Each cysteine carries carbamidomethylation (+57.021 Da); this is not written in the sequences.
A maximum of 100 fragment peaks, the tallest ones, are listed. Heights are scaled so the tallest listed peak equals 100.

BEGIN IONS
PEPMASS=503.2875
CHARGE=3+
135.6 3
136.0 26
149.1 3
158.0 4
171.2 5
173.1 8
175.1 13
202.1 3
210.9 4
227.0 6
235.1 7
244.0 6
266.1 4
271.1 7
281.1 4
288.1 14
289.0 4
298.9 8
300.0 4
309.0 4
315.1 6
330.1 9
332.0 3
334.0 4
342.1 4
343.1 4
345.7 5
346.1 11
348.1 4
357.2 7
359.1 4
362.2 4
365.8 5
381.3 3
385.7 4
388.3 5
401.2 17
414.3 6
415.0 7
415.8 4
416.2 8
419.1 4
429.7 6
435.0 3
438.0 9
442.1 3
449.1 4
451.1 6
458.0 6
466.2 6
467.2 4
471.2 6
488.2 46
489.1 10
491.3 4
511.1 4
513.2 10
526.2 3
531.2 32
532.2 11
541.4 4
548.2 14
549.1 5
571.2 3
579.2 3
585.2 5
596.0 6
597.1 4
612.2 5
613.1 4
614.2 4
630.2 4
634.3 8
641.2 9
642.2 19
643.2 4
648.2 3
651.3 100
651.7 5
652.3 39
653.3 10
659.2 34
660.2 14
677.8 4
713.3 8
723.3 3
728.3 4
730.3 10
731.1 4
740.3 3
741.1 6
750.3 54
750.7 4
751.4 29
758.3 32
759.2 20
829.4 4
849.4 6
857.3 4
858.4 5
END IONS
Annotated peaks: 175.1 y1 +R, 288.1 y2 +I, 401.2 y3 +L, 488.2 y4 +S, 651.3 y5 +Y, 750.3 y6 +V, 849.4 y7 +V, 416.2 b4, 531.2 b5 +D, 659.2 b6 +Q, 330.1 b6++, 758.3 b7 +V, 634.3 y5-NH3, 513.2 b5-H2O, 642.2 b6-NH3, 136.0 imm. Y, 532.2 b5 iso1, 643.2 b6-NH3 iso1, 660.2 b6 iso1, 759.2 b7 iso1
Sequences that fit: {"KSSLDQVVYSLIR": 0.99}
Mass error: +0.1 ppm; Share of listed intensity explained: 50%; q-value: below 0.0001; Source protein: peptidylprolyl isomerase (Tery_1353, Q116A8); Protein positions: 113-125; Organism: Trichodesmium erythraeum

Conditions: The specimen is from Trichodesmium erythraeum IMS101. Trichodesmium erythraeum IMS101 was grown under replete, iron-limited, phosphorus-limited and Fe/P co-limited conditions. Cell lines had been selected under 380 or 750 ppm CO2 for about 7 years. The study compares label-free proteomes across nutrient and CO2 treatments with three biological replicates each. The sample: strain: IMS101. The protease used was trypsin. Instrument = Orbitrap Fusion. Expect fragment mass errors of up to 0.5 m/z.